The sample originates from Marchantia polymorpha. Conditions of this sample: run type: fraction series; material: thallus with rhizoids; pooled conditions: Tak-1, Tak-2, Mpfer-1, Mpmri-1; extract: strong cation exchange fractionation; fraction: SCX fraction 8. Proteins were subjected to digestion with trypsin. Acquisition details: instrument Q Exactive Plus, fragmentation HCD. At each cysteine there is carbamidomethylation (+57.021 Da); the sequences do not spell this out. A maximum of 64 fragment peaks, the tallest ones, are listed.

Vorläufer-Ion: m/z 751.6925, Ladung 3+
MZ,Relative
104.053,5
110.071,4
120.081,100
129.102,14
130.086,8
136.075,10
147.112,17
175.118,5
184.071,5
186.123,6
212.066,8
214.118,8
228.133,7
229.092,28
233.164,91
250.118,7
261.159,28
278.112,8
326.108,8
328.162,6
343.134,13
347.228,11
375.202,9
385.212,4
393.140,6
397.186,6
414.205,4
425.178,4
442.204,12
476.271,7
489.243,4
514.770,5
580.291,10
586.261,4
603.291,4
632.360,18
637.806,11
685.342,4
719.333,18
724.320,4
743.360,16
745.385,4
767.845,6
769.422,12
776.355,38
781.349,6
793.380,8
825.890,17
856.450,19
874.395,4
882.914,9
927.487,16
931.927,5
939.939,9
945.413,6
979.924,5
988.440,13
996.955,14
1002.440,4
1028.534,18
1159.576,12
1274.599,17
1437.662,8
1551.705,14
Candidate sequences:
1. FLNNNVNYDMTASHGVESLK: 0.99
Elemental formula: C97H149N27O33S; Calculated mass: 2252.0532 Da; Matched intensity: 88%; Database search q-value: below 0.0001; Observed mass: 2252.056 Da; Order taken from the database: F1-L2, G15-V16, S18-L19
Fragment annotation: 104.05: immonium M; 110.07: immonium H; 120.08: immonium F; 129.10: y1-H2O; 130.09: y1-NH3; 136.08: immonium Y; 147.11: y1; 186.12: internal-NV-CO; 214.12: internal-NV; 228.13: internal-LN; 229.09: internal-NN; 233.16: a2; 250.12: internal-NY-CO; 261.16: b2; 278.11: internal-NY; 328.16: internal-NNV; 343.13: internal-NNN; 347.23: y3; 375.20: b3; 385.21: y7++; 393.14: internal-NYD; 442.20: internal-NNNV; 476.27: y4; 489.24: b4; 514.77: y10++; 580.29: y11++; 586.26: b5-NH3; 603.29: b5; 632.36: y6; 637.81: y12++; 719.33: y13++; 767.85: y14-NH3++; 769.42: y7; 776.36: y14++; 825.89: y15++; 856.45: y8; 874.40: y16-NH3++; 882.91: y16++; 927.49: y9; 939.94: y17++; 945.41: b17-NH3++; 988.44: b18-H2O++; 996.96: y18++; 1028.53: y10; 1159.58: y11; 1274.60: y12; 1437.66: y13; 1551.71: y14